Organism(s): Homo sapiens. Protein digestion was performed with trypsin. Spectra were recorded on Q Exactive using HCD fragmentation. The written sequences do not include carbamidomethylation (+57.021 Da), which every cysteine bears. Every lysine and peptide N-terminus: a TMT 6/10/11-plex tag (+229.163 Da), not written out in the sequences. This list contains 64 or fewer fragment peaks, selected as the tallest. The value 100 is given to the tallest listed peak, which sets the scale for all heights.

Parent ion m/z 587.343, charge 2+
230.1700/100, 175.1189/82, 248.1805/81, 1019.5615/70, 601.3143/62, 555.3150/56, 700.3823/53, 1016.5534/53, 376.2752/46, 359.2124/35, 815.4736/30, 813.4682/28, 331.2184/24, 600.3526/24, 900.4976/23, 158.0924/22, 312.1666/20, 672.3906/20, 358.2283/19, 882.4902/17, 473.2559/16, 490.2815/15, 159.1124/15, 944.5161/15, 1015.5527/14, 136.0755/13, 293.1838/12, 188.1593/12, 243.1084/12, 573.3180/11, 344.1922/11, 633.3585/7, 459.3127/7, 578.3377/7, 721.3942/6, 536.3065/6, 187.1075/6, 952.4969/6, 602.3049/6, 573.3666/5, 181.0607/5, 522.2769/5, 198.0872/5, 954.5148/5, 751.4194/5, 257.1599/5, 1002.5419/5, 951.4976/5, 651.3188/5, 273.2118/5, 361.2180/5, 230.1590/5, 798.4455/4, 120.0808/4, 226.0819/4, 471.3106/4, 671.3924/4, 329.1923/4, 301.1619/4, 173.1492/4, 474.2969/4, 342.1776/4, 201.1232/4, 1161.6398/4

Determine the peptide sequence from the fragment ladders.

The precursor at m/z 587.343 with charge 2+ has a neutral mass of 1172.671 Da.

y ladder, starting at 19.018 for water plus a proton, read from the C-terminus:
y1 175.1189: +156.1011 = R
y ion 361.2180: +186.0991 = possibly W, or S + V (order not shown)
y ion 573.3666: +212.1486 = possibly L/I + V (order not shown)
y ion 815.4736: +242.1070 = possibly E + L/I, or N + Q (order not shown)
From the last y ion up to MH+: 358.21 = E with the terminal +229.16

The b series goes from the N-terminus, and its starting value is a proton (1.007):
b1 359.2124: +358.2051 = E with the terminal +229.16
b2 473.2559: +114.0435 = N
b3 601.3143: +128.0584 = Q
b4 700.3823: +99.0680 = V
b5 813.4682: +113.0859 = L/I
b6 900.4976: +87.0294 = S
Spacing between the final b ion and MH+ minus water: 255.17 = possibly R + V (order not shown)

From b 900.4976, y 175.1189 and the neutral mass: 99.07 = V

The sequence assigned to this spectrum is ENQVLSVR, and its computed mass is 1172.672 Da. Caveat: nothing in these steps tells L from I.

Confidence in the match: 99%
Ion assignments: y1-NH3 158.0924 | y1 175.1189 | cleaved tag 230.1700 | y2-NH3 257.1599 | a1 331.2184 | int(NQV) 342.1776 | y3-NH3 344.1922 | b1 359.2124 | y3 361.2180 | b2 473.2559 | a3 573.3180 | y5 573.3666 | parent-H2O^2+ 578.3377 | b3 601.3143 | a4 672.3906 | b4 700.3823 | y7-NH3 798.4455 | b5 813.4682 | y7 815.4736 | b6-H2O 882.4902 | b6 900.4976